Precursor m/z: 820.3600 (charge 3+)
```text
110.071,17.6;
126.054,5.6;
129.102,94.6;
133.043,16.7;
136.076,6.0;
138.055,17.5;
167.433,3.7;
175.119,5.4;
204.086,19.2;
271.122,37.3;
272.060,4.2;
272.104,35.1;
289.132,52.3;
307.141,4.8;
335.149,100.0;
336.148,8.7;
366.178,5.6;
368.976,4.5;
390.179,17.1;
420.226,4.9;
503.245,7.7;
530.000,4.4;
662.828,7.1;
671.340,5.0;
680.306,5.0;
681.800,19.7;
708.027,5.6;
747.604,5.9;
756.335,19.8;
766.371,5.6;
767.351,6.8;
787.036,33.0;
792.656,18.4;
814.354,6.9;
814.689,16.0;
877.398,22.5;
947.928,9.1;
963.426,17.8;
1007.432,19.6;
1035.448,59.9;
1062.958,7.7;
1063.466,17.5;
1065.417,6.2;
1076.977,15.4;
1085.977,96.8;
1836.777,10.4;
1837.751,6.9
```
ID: C[+57.0215]KTGSGDIENYNDATQVRDC[+57.0215]R (strong)
PTMs: carbamidomethylation on C1 and carbamidomethylation on C20; Chemical formula: C96H155N33O39S2; Measured neutral mass: 2458.058 Da; Order not shown by the fragments: C1-K2, G4-S5, G6-D7, I8-E9, N10-D13, A14-D19
Fragment assignments: 133.043 a1; 136.076 Imm-Y; 175.119 y1; 271.122 b2-18; 272.104 b2-17; 289.132 b2; 335.149 y2; 390.179 b3; 503.245 y8^2; 756.335 y12^2; 814.354 parent-18^3; 814.689 parent-17^3; 877.398 y14^2; 963.426 y16^2; 1035.448 y18^2; 1062.958 b19^2; 1063.466 b19^2 13C; 1076.977 y19-18^2; 1085.977 y19^2; 1836.777 b17-17

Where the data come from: Sample: Homo sapiens. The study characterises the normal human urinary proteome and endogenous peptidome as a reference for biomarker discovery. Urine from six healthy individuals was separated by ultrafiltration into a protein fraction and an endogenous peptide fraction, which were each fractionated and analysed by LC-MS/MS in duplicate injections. The data were collected using HCD fragmentation.